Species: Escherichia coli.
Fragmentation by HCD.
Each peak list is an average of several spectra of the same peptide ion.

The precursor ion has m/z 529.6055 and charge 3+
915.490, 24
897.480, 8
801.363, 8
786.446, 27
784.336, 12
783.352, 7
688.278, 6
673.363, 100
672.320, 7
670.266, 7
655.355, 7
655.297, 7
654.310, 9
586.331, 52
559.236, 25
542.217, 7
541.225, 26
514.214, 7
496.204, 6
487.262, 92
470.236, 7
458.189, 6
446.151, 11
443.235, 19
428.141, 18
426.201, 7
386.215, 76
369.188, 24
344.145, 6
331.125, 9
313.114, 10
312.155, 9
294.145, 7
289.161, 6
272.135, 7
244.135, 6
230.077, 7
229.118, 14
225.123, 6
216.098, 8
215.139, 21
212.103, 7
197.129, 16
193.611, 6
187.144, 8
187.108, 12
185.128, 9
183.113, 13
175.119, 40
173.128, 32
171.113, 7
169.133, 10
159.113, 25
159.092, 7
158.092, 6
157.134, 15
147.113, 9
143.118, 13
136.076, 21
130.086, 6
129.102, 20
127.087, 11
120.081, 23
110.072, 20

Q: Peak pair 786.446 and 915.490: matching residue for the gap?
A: Gap 129.044: glutamate (E), residue mass 129.043.

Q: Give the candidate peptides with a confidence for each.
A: LDDNTIEISVTPNR (prob. 99%)

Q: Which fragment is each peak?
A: 673.363 = y6 | 487.262 = y4 | 386.215 = y3 | 586.331 = y5 | 175.119 = y1 | 786.446 = y7 | 541.225 = b5-H2O | 559.236 = b5 | 159.113 = int SV-CO | 369.188 = y3-NH3 | 915.490 = y8 | 215.139 = int TI | 197.129 = int TI-H2O | 229.118 = b2 | 187.108 = int SV | 784.336 = b7-NH3 | 446.151 = int DDNT | 313.114 = int DNT-H2O | 654.310 = b6-H2O | 331.125 = int DNT | 801.363 = b7 | 187.144 = int TI-CO | 897.480 = y8-H2O | 216.098 = int NT | 470.236 = y4-NH3 | 272.135 = y2-NH3 | 230.077 = int DN | 655.355 = y6-H2O | 783.352 = b7-H2O | 212.103 = int PN | 672.320 = b6 | 655.297 = b6-NH3 | 158.092 = y1-NH3 | 458.189 = b4 | 193.611 = y3 2+ | 289.161 = y2 | 344.145 = b3 | 244.135 = y4 2+